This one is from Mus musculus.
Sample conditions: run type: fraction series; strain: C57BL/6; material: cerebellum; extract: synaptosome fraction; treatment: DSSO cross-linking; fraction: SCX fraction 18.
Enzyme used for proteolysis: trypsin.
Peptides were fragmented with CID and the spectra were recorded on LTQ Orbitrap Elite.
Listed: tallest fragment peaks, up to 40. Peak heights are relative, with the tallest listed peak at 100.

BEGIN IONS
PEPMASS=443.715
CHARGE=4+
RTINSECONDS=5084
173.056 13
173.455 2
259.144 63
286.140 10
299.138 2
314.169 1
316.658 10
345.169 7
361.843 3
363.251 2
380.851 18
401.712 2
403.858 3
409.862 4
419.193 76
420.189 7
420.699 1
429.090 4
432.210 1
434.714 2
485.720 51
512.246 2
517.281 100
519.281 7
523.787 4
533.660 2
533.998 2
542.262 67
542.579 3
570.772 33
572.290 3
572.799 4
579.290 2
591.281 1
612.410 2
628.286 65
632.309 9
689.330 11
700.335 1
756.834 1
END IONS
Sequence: DSKHEELMLGDPC(cam)LK, 99%
Molecular formula: C74H122N20O26S2; Theoretical neutral mass: 1770.8281 Da; Backbone bonds with an ion: 7 of 14; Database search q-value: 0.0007; Protein match: Bifunctional glutamate/proline--tRNA ligase (Eprs1, Q8CGC7); Protein positions: 648-662; Stretches of unproven order: D1-E5, E6-M8, P12-C13
Fragment assignments: 517.281 y4 | 419.193 b11(3+) | 542.262 b9(2+) | 628.286 b11(2+) | 259.144 y4(2+) | 485.720 b8(2+) | 570.772 b10(2+) | 380.851 b10(3+) | 173.056 internal GD | 689.330 y6 | 316.658 y5(2+) | 286.140 internal LGD | 632.309 y5 | 345.169 y6(2+) | 361.843 b9(3+) | 542.579 b14(3+) | 401.712 y7(2+) | 579.290 y10-H2O(2+) | 299.138 b5(2+) | 756.834 b13(2+) | 591.281 precursor(3+)